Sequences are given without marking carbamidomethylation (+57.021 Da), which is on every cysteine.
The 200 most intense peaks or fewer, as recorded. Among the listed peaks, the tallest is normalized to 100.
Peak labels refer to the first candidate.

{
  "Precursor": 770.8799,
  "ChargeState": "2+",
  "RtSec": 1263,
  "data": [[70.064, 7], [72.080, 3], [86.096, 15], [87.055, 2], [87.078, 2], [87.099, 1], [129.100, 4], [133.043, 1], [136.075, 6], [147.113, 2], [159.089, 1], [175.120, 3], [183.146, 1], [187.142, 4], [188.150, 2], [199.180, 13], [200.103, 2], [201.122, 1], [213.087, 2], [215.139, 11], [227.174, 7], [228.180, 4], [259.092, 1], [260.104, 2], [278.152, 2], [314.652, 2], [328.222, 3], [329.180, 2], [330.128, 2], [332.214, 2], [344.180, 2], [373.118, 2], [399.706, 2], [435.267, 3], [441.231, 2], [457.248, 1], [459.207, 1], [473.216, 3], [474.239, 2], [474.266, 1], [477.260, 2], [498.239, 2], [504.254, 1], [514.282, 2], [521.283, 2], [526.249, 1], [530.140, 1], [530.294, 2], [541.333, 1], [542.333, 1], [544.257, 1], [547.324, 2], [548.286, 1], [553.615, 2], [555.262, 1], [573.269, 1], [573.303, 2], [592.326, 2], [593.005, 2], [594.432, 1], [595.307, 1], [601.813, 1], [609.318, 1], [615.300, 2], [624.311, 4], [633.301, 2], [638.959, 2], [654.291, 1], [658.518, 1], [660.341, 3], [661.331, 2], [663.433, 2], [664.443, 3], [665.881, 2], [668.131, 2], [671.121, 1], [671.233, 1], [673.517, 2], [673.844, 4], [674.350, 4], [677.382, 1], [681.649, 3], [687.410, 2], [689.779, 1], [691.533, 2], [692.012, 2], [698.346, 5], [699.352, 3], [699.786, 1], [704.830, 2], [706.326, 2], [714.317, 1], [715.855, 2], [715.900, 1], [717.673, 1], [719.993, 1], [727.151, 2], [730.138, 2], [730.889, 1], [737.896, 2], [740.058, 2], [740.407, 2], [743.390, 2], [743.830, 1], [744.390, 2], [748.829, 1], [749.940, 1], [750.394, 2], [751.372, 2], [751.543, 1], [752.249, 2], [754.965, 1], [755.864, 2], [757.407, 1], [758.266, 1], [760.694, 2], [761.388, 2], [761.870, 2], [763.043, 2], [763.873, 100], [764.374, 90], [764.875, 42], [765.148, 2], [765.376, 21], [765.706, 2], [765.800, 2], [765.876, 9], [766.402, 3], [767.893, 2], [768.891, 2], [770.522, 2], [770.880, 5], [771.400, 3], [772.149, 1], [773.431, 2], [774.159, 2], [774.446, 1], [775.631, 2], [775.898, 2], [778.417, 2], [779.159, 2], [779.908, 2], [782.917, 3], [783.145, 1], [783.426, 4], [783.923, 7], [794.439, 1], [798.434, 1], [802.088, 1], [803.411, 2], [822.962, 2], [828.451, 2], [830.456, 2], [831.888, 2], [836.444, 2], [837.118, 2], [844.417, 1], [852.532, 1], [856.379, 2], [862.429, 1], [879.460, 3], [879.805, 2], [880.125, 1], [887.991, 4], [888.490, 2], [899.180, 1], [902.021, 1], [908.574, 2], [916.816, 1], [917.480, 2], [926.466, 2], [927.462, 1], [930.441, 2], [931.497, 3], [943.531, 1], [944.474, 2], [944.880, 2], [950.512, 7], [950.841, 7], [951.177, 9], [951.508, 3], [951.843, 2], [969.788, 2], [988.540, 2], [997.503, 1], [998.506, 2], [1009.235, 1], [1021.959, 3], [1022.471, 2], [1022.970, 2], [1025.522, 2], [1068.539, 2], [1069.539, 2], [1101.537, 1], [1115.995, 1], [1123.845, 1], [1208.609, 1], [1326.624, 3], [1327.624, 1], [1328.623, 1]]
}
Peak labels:
y1 147.11
y2 278.15
y4 498.24
y6 698.35
y8 926.47
y9 997.50
y10 1068.54
y12 1326.62
b2 215.14
b3 344.18
b5 544.26
b6 615.30
b9 930.44
b5-H2O 526.25
b10-H2O 1025.52
a2 187.14
parent-H2O^2 761.87
parent^2 770.88
imm(L/I) 86.10
imm(Y) 136.08
imm(L/I) iso1 87.10
y6 iso1 699.35
y8 iso1 927.46
y10 iso1 1069.54
y12 iso1 1327.62
y12 iso2 1328.62
Candidate: TLEEAADISLGYMK (almost certain)
PTMs: none
Formula: C67H109N15O24S
Theoretical neutral mass: 1539.7491 Da
Precursor error: -2.5 ppm
Intensity explained: 12%
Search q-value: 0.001

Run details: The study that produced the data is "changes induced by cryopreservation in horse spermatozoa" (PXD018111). Biological source: Equus caballus. The proteins were cleaved with trypsin. Precursors were fragmented using CID.